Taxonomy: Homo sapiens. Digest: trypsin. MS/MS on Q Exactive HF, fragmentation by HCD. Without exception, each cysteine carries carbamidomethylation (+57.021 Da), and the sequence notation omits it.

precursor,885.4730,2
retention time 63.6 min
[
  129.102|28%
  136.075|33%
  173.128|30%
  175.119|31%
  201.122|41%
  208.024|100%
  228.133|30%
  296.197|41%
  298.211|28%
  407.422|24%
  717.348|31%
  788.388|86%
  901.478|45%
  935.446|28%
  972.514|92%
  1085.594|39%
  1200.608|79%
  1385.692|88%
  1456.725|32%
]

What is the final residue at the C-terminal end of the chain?
The residue is arginine (R).

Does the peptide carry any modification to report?
No modifications to list.

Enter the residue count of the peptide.
Length: 17 residues.

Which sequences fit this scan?
VTIANADLALAQGDIER
Est. probability: 99%
Other contenders: n/a

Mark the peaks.
175.119 (y1 +R), 717.348 (y6), 788.388 (y7 +A), 901.478 (y8 +L), 972.514 (y9 +A), 1085.594 (y10 +L), 1200.608 (y11 +D), 1385.692 (y13 +NA), 1456.725 (y14 +A), 201.122 (b2 +VT), 296.197 (b3-H2O), 173.128 (a2), 298.211 (internal-LAL)

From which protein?
Tetratricopeptide repeat protein 21B (TTC21B, Q7Z4L5), residues 656 to 672.

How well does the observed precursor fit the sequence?
The calculated m/z is 885.4732, so the error is -0.3 ppm.

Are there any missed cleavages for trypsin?
Missed cleavages: none.

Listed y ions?
y1, y6, y7, y8, y9, y10, y11, y13 and y14.